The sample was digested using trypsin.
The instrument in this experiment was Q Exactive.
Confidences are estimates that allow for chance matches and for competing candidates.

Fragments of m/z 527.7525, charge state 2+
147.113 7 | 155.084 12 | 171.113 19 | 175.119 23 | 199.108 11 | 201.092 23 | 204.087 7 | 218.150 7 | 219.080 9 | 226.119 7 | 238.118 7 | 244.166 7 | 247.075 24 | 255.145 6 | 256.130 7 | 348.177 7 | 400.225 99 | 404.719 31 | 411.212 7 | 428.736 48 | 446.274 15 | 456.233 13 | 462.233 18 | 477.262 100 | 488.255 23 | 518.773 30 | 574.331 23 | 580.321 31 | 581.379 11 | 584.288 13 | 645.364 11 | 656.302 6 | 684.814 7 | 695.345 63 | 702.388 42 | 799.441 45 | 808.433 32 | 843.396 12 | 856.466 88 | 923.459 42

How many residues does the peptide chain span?
It has 8 residues.

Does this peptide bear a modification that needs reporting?
Modifications to report: none.

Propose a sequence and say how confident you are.
MDIDYNKR (secure)

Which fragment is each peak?
175.119 → y1
219.080 → a2
247.075 → b2
348.177 → y5++
404.719 → y6++
462.233 → y7++
580.321 → y4
695.345 → y5
808.433 → y6
923.459 → y7
Probable second peptide in the scan: TPGPGAQSALR [z=2] - b2 199.108, b3 256.130, y4 446.274, y5 574.331, y6 645.364, y7 702.388, y8 799.441, y9 856.466